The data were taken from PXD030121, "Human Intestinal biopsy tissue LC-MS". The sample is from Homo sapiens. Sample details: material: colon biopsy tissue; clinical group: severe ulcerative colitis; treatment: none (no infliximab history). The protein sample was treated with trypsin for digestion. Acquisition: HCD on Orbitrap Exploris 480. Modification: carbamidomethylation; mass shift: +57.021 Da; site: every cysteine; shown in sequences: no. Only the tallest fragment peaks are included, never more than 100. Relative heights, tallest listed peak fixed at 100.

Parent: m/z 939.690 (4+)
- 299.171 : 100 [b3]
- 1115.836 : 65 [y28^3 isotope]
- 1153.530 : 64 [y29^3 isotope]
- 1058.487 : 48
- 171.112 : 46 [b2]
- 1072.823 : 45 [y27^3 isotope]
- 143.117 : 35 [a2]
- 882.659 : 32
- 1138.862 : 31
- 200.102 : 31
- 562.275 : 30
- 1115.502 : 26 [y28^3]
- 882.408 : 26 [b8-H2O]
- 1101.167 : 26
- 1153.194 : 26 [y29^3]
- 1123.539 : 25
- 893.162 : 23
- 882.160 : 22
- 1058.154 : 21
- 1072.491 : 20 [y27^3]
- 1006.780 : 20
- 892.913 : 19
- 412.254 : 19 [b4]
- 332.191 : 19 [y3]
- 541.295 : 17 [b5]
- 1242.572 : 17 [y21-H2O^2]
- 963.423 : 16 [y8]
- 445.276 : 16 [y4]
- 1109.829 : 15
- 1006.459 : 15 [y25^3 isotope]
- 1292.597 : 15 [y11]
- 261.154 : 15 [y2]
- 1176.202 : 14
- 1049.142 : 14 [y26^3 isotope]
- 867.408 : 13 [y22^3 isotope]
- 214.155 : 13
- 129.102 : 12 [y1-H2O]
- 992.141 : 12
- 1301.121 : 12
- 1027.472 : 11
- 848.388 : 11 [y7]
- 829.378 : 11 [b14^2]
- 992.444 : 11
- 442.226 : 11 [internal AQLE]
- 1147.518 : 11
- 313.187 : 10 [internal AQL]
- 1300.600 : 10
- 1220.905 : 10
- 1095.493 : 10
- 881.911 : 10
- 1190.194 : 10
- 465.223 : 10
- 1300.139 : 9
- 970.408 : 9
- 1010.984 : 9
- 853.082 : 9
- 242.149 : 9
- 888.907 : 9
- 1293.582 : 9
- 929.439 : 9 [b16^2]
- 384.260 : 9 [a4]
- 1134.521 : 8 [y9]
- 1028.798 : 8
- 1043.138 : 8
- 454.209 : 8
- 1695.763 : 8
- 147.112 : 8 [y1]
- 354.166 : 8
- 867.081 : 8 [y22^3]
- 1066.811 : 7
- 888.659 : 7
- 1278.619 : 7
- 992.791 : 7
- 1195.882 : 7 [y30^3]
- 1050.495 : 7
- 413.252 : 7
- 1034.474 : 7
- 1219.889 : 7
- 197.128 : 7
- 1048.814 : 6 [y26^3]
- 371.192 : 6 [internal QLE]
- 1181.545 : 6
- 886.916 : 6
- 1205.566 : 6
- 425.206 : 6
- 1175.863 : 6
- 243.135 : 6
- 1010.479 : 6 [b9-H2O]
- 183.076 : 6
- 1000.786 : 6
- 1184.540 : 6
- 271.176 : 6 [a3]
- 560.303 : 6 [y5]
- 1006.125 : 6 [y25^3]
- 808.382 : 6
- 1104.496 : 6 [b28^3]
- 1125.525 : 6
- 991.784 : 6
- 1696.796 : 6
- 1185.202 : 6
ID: VAQLEAQCQEPCKDTVQIHDITGK[Carbamyl]DCQDIANK
Match probability: 90%
Also possible: nothing close
PTMs: carbamylation on K24
Formula: C153H251N47O57S3
Matched intensity: 51%
Backbone bonds with an ion: 18 of 31
Source protein: Fibrinogen gamma chain (FGG, P02679)
Protein positions: 154-185
Stretches of unproven order: V1-A2, C8-E10, P11-D14, T15-V16, Q17-I21, T22-G23, C26-Q27